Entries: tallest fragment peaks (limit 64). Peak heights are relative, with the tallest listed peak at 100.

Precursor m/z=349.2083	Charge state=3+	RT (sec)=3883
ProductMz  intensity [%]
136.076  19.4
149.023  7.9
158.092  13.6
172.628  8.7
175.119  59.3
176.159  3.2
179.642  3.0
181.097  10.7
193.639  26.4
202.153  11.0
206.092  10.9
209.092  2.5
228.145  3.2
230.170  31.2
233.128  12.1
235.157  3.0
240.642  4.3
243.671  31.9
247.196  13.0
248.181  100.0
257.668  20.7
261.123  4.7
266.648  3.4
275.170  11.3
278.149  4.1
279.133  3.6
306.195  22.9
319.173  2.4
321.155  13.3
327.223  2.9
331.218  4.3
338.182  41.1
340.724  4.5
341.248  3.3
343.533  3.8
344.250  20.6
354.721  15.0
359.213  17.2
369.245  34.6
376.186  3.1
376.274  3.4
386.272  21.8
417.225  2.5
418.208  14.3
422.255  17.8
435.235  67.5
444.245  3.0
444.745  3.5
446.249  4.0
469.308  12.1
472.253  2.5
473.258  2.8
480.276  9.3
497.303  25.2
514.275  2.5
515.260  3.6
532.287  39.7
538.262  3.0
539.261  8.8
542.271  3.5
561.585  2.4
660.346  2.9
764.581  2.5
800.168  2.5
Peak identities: y1 at 175.119; y2 at 338.182; y3 at 435.235; y4 at 532.287; y4++ at 266.648; y6 at 660.346; b1 at 386.272; b1++ at 193.639; b3++ at 257.668; b4++ at 306.195; b5++ at 354.721; y1-NH3 at 158.092; y2-NH3 at 321.155; y3-H2O at 417.225; y3-NH3 at 418.208; y4-H2O at 514.275; y4-NH3 at 515.260; b3-NH3 at 497.303; precursor-NH3+++ at 343.533; internal PY-CO at 233.128; internal PY at 261.123; imm Y at 136.076; cleaved tag at 230.170
Likeliest peptide: (+229.16)-RGAPPYR 98%
Elemental formula: C44[13C]4H77N14[15N]O11; Calculated monoisotopic mass: 1044.6032 Da; Error: -0.1 ppm; Organism: Homo sapiens; Observed mass: 1044.603 Da; Residues whose order the peaks leave open: G2-A3

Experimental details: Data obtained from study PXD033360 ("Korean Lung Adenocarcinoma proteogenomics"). Material from Homo sapiens was analysed. Cleavage enzyme: trypsin. MS2 spectra: HCD, acquired on Q Exactive.